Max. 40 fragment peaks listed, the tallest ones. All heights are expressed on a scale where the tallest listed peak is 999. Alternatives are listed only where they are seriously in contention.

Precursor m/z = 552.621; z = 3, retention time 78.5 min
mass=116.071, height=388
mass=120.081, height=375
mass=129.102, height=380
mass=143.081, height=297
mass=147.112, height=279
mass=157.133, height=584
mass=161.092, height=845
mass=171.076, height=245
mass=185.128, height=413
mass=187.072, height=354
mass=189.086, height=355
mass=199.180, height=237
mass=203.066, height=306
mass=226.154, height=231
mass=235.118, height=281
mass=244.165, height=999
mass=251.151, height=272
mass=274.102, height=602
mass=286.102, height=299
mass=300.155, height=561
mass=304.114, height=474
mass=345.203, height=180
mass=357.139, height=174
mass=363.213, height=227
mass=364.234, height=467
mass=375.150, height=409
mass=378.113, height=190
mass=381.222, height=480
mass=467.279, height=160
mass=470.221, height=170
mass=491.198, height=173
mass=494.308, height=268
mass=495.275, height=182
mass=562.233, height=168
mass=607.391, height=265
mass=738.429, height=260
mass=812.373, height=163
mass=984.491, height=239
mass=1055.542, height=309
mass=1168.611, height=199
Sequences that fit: {"TSDALLADMMLLHPK": "99%"}
Modified residues: none
Monoisotopic mass: 1654.8422 Da
Matched intensity: 85%
Bond coverage: 12 of 14
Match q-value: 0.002
Neutral mass: 1654.841 Da
Specificity: one end was not made by the enzyme
Fragment ions:
mass=116.071, height=388 [unknown]
mass=120.081, height=375 [unknown]
mass=129.102, height=380 [y1-H2O]
mass=143.081, height=297 [unknown]
mass=147.112, height=279 [y1]
mass=157.133, height=584 [internal AL-CO]
mass=161.092, height=845 [a2]
mass=171.076, height=245 [b2-H2O]
mass=185.128, height=413 [internal AL]
mass=187.072, height=354 [internal DA]
mass=189.086, height=355 [b2]
mass=199.180, height=237 [unknown]
mass=203.066, height=306 [internal SD]
mass=226.154, height=231 [y2-H2O]
mass=235.118, height=281 [internal HP]
mass=244.165, height=999 [y2]
mass=251.151, height=272 [internal LH]
mass=274.102, height=602 [internal SDA]
mass=286.102, height=299 [b3-H2O]
mass=300.155, height=561 [internal DAL]
mass=304.114, height=474 [b3]
mass=345.203, height=180 [unknown]
mass=357.139, height=174 [b4-H2O]
mass=363.213, height=227 [y3-H2O]
mass=364.234, height=467 [internal LLH]
mass=375.150, height=409 [b4]
mass=378.113, height=190 [internal DMM]
mass=381.222, height=480 [y3]
mass=467.279, height=160 [unknown]
mass=470.221, height=170 [b5-H2O]
mass=491.198, height=173 [internal DMML]
mass=494.308, height=268 [y4]
mass=495.275, height=182 [internal MLLH]
mass=562.233, height=168 [unknown]
mass=607.391, height=265 [y5]
mass=738.429, height=260 [y6]
mass=812.373, height=163 [unknown]
mass=984.491, height=239 [y8]
mass=1055.542, height=309 [y9]
mass=1168.611, height=199 [y10]

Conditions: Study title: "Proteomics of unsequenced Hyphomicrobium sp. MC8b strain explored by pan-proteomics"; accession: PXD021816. This one is from Hyphomicrobium sp. MC8b. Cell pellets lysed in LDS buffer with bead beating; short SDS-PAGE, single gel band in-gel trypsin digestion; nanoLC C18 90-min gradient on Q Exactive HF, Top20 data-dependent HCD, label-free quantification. Sample details: strain: MC8b; material: cells; medium: mineral minimal medium; time: exponential phase; genome: PRJEB40967. enzyme=trypsin. These spectra were measured on Q Exactive HF.